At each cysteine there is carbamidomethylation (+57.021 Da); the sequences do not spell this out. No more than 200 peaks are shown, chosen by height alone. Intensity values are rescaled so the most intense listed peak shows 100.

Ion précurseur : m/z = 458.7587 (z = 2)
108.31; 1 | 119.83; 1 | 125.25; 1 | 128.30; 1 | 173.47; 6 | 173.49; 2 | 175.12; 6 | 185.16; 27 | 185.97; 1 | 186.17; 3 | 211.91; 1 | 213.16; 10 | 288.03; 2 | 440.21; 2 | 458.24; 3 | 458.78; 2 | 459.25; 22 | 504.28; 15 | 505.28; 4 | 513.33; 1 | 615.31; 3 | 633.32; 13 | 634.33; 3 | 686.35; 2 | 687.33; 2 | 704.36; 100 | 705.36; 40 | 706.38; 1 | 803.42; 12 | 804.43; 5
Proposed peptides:
* LVAETLDR, very high
Formula: C39H69N11O14
Share of listed intensity explained: 84%
From protein: Heat shock protein Pss1 (pss1, B6K708)
Protein's organism: Schizosaccharomyces japonicus
Order not fixed by the main ion series: T5-D7
Assignments: y6 (704.36), y6 13C (705.36), a2 (185.16), y4 (504.28), y5 (633.32), y7 (803.42), b2 (213.16), y1 (175.12), y7 13C (804.43), y4 13C (505.28), y5 13C (634.33), y5-H2O (615.31), a2 13C (186.17), y6-H2O (686.35), y6-NH3 (687.33)

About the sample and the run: Species: Schizosaccharomyces japonicus. Sample details: material: vegetative cells; genotype: parental strain (untagged); treatment: no bait (parental control); extract: streptavidin enrichment of biotinylated proteins. Digestion was done with trypsin. Instrument = Orbitrap Fusion; fragmentation = HCD.